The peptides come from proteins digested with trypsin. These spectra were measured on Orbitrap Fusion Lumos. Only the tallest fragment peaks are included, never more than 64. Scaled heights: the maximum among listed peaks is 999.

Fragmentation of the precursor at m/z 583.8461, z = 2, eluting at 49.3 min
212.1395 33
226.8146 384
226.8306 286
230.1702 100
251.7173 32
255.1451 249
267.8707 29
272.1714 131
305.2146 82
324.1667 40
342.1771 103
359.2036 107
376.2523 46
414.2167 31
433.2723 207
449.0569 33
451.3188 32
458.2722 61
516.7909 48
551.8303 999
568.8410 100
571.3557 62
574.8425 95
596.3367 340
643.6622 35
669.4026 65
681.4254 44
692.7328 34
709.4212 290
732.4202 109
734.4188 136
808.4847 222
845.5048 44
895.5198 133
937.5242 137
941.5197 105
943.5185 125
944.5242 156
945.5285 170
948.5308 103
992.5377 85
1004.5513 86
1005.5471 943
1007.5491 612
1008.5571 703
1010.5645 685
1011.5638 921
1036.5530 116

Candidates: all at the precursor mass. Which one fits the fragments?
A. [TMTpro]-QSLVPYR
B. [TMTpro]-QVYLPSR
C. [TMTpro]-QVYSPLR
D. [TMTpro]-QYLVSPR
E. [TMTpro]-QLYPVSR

The answer is D, [TMTpro]-QYLVSPR.

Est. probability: 99%
Fragment annotation: {"272.17": "y2", "359.20": "y3", "458.27": "y4", "571.36": "y5", "734.42": "y6", "433.27": "b1", "596.34": "b2", "709.42": "b3", "808.48": "b4", "895.52": "b5", "255.15": "y2-NH3", "342.18": "y3-NH3", "681.43": "a3", "574.84": "p-H2O 2+", "305.21": "whole tag"}